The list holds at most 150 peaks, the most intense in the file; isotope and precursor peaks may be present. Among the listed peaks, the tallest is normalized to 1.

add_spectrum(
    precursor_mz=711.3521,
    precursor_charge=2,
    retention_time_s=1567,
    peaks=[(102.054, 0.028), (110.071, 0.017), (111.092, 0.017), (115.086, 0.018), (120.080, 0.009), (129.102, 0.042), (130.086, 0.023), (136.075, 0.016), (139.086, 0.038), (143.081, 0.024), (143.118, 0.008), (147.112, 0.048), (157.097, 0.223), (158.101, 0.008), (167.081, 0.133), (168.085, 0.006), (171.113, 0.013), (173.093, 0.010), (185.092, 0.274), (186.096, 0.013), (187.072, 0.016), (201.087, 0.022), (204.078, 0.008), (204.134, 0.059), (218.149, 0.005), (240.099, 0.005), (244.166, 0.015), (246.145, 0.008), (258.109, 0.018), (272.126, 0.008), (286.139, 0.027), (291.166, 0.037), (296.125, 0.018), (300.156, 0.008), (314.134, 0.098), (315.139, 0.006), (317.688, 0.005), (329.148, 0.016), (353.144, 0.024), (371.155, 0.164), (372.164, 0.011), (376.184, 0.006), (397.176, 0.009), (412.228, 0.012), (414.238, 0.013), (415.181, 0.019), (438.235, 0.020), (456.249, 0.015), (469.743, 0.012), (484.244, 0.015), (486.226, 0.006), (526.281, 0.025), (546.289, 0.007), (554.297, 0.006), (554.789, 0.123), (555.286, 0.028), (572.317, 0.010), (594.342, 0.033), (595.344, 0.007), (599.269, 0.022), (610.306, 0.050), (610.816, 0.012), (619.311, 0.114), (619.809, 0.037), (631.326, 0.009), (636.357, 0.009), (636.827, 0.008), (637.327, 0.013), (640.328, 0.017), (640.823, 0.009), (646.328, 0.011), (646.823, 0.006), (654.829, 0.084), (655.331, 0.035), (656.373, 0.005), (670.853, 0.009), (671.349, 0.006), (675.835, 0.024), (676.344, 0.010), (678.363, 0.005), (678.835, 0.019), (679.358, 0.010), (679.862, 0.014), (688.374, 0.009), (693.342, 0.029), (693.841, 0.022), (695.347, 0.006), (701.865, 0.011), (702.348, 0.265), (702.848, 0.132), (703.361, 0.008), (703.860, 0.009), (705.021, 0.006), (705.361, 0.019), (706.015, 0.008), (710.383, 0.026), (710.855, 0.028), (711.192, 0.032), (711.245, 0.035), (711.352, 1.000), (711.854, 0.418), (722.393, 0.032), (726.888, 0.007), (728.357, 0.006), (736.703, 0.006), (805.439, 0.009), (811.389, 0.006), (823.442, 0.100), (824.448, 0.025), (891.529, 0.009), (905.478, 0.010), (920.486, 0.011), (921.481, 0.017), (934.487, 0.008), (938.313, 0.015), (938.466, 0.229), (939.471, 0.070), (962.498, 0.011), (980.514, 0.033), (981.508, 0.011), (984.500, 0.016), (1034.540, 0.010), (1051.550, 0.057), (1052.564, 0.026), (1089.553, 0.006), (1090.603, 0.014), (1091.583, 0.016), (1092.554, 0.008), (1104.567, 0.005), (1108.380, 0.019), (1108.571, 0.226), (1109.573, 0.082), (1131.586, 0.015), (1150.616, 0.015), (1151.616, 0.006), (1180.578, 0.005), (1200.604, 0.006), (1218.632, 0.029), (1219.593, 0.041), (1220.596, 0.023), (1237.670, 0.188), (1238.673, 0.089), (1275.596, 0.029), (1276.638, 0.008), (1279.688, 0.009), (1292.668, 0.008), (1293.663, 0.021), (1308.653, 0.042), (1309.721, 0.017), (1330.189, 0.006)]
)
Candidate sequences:
1. (+42.01)-AAEGLDTQRFSGK [0.99]
Molecular formula: C60H96N18O22; Mass error: -3.5 ppm; Share of listed intensity explained: 77%; Cleavages seen: 12 of 12; Protein's organism: Homo sapiens; Observed mass: 1420.690 Da
Fragment matches: 102.054 is immonium E, 120.080 is immonium F, 129.102 is y1-H2O+, 130.086 is y1-NH3+, 143.118 is GL-CO internal, 147.112 is y1+, 157.097 is a2+, 158.101 is a2+ iso1, 167.081 is b2-H2O+, 168.085 is b2-H2O+ iso1, 171.113 is GL internal, 173.093 is AE-CO internal, 185.092 is b2+, 186.096 is b2+ iso1, 187.072 is EG internal, 201.087 is AE internal, 204.134 is y2+, 240.099 is AEG-H2O internal, 258.109 is AEG internal, 286.139 is a3+, 291.166 is y3+, 296.125 is b3-H2O+, 300.156 is EGL internal, 314.134 is b3+, 315.139 is b3+ iso1, 353.144 is b4-H2O+, 371.155 is b4+, 412.228 is y7++, 415.181 is EGLD internal, 438.235 is y4+, 469.743 is y8++, 484.244 is b5+, 526.281 is y9++, 554.789 is y10++, 555.286 is y10++ iso1, 594.342 is y5+, 595.344 is y5+ iso1, 599.269 is b6+, 610.306 is y11-H2O++, 619.311 is y11++, 619.809 is y11++ iso1, 654.829 is y12++, 655.331 is y12++ iso1, 702.348 is precursor-H2O++, 702.848 is precursor-H2O++ iso1, 705.361 is y6-NH3+, 711.352 is precursor++, 711.854 is precursor++ iso1, 722.393 is y6+, 805.439 is y7-H2O+, 823.442 is y7+, 824.448 is y7+ iso1, 938.466 is y8+, 939.471 is y8+ iso1, 1051.550 is y9+, 1108.571 is y10+, 1109.573 is y10+ iso1, 1219.593 is y11-H2O+, 1220.596 is y11-H2O+ iso1, 1275.596 is b12+, 1308.653 is y12+

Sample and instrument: Biological source: Homo sapiens. The proteins had been digested by trypsin. Peptides were fragmented with HCD.